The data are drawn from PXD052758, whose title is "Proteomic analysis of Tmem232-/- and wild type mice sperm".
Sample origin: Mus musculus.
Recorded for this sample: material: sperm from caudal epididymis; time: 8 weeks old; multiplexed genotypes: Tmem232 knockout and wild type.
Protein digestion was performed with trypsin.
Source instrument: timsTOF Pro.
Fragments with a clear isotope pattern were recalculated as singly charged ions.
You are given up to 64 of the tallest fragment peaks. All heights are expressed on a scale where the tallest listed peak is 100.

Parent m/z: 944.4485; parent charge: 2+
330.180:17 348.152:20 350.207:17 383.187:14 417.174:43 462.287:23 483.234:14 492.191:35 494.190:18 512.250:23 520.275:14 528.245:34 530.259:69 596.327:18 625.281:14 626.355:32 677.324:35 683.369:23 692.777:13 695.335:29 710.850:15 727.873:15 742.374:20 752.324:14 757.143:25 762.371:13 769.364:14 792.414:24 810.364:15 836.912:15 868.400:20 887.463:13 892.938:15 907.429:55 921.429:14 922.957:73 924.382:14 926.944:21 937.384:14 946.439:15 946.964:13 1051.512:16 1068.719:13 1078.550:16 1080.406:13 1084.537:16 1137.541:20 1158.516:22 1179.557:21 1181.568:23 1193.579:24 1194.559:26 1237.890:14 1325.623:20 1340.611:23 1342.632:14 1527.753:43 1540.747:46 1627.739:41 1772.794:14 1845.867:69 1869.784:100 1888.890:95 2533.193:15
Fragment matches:
462.287 y4
792.414 y8
907.429 y9 +D
1078.550 y10 +K[Carbamyl]
1193.579 y11 +D
1340.611 y12 +F
1540.747 y14 +SL
348.152 b3 +EAF
695.335 b6 +SLF
810.364 b7 +D
762.371 y14-NH3++
417.174 b4-H2O
530.259 b5-H2O
677.324 b6-H2O
Assignment: EAFSLFDK[Carbamyl]DGDGTITTK
Confidence: about even, 40%
Neutral mass: 1886.882 Da